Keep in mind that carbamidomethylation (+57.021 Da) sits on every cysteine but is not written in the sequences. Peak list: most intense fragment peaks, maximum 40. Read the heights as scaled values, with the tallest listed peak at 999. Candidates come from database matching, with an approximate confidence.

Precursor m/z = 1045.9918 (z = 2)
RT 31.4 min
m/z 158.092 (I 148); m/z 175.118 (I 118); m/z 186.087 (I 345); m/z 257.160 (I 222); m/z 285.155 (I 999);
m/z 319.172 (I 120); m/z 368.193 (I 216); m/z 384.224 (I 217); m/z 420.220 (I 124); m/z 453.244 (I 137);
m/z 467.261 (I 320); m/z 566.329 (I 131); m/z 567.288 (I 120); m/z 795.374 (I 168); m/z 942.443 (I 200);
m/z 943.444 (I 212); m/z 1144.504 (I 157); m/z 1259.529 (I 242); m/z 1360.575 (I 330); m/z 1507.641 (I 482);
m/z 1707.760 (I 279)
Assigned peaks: 158.092 = a2 | 175.118 = y1 | 186.087 = b2 | 257.160 = a3 | 285.155 = b3 | 319.172 = y3 | 384.224 = b4 | 420.220 = y4 | 453.244 = b5-H2O | 566.329 = b6-H2O | 567.288 = y5 | 795.374 = y8 | 942.443 = y9 | 943.444 = y9+i | 1144.504 = y11 | 1259.529 = y12 | 1360.575 = y13 | 1507.641 = y14 | 1707.760 = y16
Hits:
#1 NAVVSLFTDSDFGNGFTGSR (0.99)
Modifications: none
Monoisotopic mass: 2089.9705 Da
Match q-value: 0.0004
Measured neutral mass: 2089.969 Da

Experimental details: Sample details: material: biological traces on historical clothing; extract: SDS-PAGE single band, trypsin digest. The protease used was trypsin. For these measurements the instrument was Orbitrap Astral.